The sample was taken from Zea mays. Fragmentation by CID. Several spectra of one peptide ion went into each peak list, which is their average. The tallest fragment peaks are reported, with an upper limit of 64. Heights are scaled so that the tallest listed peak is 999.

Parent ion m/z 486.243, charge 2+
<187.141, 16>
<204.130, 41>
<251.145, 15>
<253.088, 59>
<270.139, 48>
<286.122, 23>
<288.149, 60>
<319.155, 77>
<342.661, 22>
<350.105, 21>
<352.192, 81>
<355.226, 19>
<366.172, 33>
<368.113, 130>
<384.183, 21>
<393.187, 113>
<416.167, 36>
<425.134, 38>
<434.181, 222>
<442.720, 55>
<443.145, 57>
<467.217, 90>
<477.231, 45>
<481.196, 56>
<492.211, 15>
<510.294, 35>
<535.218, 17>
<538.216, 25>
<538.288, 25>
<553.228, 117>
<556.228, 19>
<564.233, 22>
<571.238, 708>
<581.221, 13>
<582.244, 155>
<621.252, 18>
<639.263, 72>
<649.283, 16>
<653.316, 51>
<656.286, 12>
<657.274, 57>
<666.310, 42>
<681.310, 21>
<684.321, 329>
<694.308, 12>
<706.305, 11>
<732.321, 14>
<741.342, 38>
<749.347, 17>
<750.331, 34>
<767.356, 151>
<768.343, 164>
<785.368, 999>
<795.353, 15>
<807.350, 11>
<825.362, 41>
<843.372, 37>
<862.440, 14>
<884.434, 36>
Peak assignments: 204.130 -> y2, 319.155 -> y3, 434.181 -> y4, 571.238 -> y5, 286.122 -> y5++, 684.321 -> y6, 342.661 -> y6++, 785.368 -> y7, 393.187 -> y7++, 884.434 -> y8, 442.720 -> y8++, 288.149 -> b3, 538.288 -> b5, 653.316 -> b6, 768.343 -> b7, 825.362 -> b8, 416.167 -> y4-H2O, 553.228 -> y5-H2O, 666.310 -> y6-H2O, 767.356 -> y7-H2O, 384.183 -> y7-H2O++, 270.139 -> b3-H2O, 750.331 -> b7-H2O, 807.350 -> b8-H2O, 510.294 -> a5, 477.231 -> precursor-H2O++, 251.145 -> int LH, 253.088 -> int HD, 352.192 -> int TLH, 366.172 -> int LHD, 368.113 -> int HDD, 425.134 -> int HDDG, 467.217 -> int TLHD, 481.196 -> int LHDD
Top hit: SVTLHDDGK, probability 99%
Mods: none
Elemental formula: C40H66N12O16
Theoretical neutral mass: 970.4720 Da
Matched intensity: 85%
Cleavages seen: 8 of 8
Stretches of unproven order: none